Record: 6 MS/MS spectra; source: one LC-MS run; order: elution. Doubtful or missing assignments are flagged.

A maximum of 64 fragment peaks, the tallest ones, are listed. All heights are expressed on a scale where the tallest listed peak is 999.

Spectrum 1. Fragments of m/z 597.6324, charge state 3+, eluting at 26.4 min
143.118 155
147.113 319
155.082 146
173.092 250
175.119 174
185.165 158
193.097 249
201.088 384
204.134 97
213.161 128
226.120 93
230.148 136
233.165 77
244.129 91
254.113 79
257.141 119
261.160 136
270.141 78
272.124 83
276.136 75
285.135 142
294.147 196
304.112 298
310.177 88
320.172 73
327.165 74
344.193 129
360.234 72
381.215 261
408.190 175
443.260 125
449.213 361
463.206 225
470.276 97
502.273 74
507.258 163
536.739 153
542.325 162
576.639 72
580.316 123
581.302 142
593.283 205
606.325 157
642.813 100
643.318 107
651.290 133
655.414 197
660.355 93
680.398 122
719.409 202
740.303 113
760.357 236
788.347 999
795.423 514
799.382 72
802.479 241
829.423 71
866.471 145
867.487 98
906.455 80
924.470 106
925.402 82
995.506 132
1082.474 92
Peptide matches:
* YREW(+15.99)HHFLVVNM(+15.99)K (fair, 75%)
Observed mass: 1789.875 Da
Explained peaks: 147.11 is y1, 230.15 is y2-CH4SO, 276.14 is y2-H2O, 294.15 is y2, 320.17 is b2, 344.19 is y3-CH4SO, 408.19 is y3, 443.26 is y4-CH4SO, 449.21 is b3, 463.21 is b6^2, 470.28 is y8-CH4SO^2, 502.27 is y8^2, 507.26 is y4, 536.74 is b7^2, 542.33 is y5-CH4SO, 593.28 is b8^2, 606.33 is y5, 642.81 is b9^2, 643.32 is b9^2+i, 651.29 is b4, 655.41 is y6-CH4SO, 719.41 is y6, 788.35 is b5, 802.48 is y7-CH4SO, 866.47 is y7, 925.40 is b6

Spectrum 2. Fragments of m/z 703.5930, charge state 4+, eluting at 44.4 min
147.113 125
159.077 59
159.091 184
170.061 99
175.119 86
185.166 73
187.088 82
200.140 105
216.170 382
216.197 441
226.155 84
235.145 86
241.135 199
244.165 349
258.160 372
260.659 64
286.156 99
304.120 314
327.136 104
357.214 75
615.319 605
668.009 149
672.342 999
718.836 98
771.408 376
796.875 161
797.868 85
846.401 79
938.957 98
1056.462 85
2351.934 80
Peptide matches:
* TYTVRNEHVDYVDVGGAYVGPTQNR picked at isotope +1 (good, 90%)
Formula: C122H184N36O41; Monoisotopic mass: 2809.3420 Da; Observed mass: 2810.343 Da (M+1 peak)
Explained peaks: 175.12 is y1, 615.32 is y5, 672.34 is y6, 771.41 is y7, 796.88 is b13^2, 846.40 is b14^2, 938.96 is b17^2

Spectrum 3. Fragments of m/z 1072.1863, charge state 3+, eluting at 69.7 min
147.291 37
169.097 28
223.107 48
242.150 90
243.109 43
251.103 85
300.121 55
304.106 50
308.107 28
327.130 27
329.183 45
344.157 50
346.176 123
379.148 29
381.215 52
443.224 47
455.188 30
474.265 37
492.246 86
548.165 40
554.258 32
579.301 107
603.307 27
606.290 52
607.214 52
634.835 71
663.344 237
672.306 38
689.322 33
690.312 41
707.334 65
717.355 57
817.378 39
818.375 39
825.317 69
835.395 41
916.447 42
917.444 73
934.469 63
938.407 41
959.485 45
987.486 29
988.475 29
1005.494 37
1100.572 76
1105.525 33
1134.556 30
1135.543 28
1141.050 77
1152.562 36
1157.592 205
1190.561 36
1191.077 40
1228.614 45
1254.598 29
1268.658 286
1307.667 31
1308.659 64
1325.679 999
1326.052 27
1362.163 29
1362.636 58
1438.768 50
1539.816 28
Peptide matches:
* YSIQNTQVAFC(+57.02)FSETIPAPTGK(+57.02)NEAQQK (fair, 75%)
Observed mass: 3213.537 Da
Explained peaks: 169.10 is internal PA, 223.11 is a2, 242.15 is internal IQ, 243.11 is internal QN, 251.10 is b2, 308.11 is internal FC(+57.02), 329.18 is internal SIQ, 344.16 is internal QNT, 346.18 is b3-H2O, 443.22 is y7-NH3^2, 474.27 is y4, 492.25 is b4, 579.30 is y10^2, 603.31 is y5, 606.29 is b5, 663.34 is y12^2, 689.32 is b6-H2O, 690.31 is b6-NH3, 707.33 is b6, 717.36 is y6, 817.38 is b7-H2O, 818.38 is b7-NH3, 835.40 is b7, 916.45 is b8-H2O, 917.44 is b8-NH3, 934.47 is b8, 959.49 is y8, 987.49 is b9-H2O, 988.48 is b9-NH3, 1005.49 is b9, 1105.53 is y19^2, 1134.56 is b10-H2O, 1135.54 is b10-NH3, 1141.05 is y20^2, 1152.56 is b10, 1157.59 is y10, 1190.56 is y21^2, 1228.61 is y11, 1254.60 is y22^2, 1307.67 is y12-H2O, 1308.66 is y12-NH3, 1325.68 is y12, 1362.16 is y24^2, 1362.64 is b24-NH3^2, 1438.77 is y13, 1539.82 is y14

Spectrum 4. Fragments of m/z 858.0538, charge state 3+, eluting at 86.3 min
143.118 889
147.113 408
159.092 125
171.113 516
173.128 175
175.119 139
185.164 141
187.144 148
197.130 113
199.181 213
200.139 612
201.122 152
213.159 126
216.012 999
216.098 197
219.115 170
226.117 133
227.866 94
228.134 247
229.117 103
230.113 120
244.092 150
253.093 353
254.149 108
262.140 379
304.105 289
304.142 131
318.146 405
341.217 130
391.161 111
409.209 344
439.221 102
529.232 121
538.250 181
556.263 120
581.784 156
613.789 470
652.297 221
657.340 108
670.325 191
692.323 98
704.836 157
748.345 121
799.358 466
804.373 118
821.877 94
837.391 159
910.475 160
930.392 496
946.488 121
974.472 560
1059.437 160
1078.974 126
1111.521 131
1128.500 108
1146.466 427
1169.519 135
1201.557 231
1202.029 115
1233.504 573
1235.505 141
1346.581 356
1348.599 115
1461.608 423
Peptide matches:
* AVM(+15.99)VSH(+57.02)YIHDLSSEMFNEFDK (tentative, 60%)
* AVM(+15.99)VSHYIH(+57.02)DLSSEMFNEFDK (speculative, 5%)
Positional isomers that this scan does not fully resolve.
Observed mass: 2571.140 Da
Explained peaks (first sequence): 143.12 is a2, 147.11 is y1, 171.11 is b2, 173.13 is internal LS-CO, 201.12 is internal LS, 216.10 is internal NE-CO, 229.12 is internal DL, 244.09 is internal NE, 253.09 is internal HD, 254.15 is b3-CH4SO, 262.14 is y2, 318.15 is b3, 391.16 is internal FNE, 409.21 is y3, 538.25 is y4, 556.26 is b9^2, 613.79 is b10^2, 652.30 is y5, 670.33 is b11^2, 704.84 is b12-H2O^2, 748.35 is b13-H2O^2, 799.36 is y6, 821.88 is b14^2, 910.48 is b8-CH4SO, 930.39 is y7, 974.47 is b8, 1059.44 is y8, 1111.52 is b9, 1146.47 is y9, 1233.50 is y10, 1346.58 is y11, 1461.61 is y12

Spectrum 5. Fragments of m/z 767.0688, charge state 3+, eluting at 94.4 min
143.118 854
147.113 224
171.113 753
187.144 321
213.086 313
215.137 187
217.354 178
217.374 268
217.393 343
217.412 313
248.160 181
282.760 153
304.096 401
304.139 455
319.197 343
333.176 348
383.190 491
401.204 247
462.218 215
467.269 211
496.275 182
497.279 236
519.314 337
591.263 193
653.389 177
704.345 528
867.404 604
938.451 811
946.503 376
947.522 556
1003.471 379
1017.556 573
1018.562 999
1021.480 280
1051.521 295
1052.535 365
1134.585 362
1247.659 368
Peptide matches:
* KFGISANDTSILIAYIEEGEK picked at isotope +1 (firm, 99%)
Formula: C103H164N24O35; Monoisotopic mass: 2297.1791 Da; Observed mass: 2298.185 Da (M+1 peak)
Explained peaks: 147.11 is y1, 333.18 is y3, 462.22 is y4, 591.26 is y5, 704.35 is y6, 867.40 is y7, 938.45 is y8, 1003.47 is b10-H2O, 1021.48 is b10, 1051.52 is y9, 1134.59 is b11, 1247.66 is b12

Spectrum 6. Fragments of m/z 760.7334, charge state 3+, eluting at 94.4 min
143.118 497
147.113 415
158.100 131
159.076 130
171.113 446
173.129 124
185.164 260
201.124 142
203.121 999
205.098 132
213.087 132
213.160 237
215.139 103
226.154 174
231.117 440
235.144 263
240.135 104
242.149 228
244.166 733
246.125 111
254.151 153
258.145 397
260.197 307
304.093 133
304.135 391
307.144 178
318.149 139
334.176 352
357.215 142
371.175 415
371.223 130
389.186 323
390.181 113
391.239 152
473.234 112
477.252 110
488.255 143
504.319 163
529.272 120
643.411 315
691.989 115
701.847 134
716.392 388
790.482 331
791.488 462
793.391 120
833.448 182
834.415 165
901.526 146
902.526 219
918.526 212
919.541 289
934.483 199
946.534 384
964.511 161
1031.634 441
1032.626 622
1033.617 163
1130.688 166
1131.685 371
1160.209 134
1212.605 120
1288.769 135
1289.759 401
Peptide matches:
* VAYVQLAHGQTFTFPDLFPK picked at isotope +1 (good, 90%)
Formula: C110H159N25O28; Monoisotopic mass: 2278.1786 Da; Observed mass: 2279.178 Da (M+1 peak)
Explained peaks: 143.12 is a2, 147.11 is y1, 171.11 is b2, 226.15 is y2-H2O, 244.17 is y2, 334.18 is b3, 504.32 is y4, 716.39 is y6, 964.51 is y8

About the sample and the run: This sample is of Bos taurus origin. Proteolysis was carried out with trypsin. Fragment spectra were generated by HCD and measured on Q Exactive HF.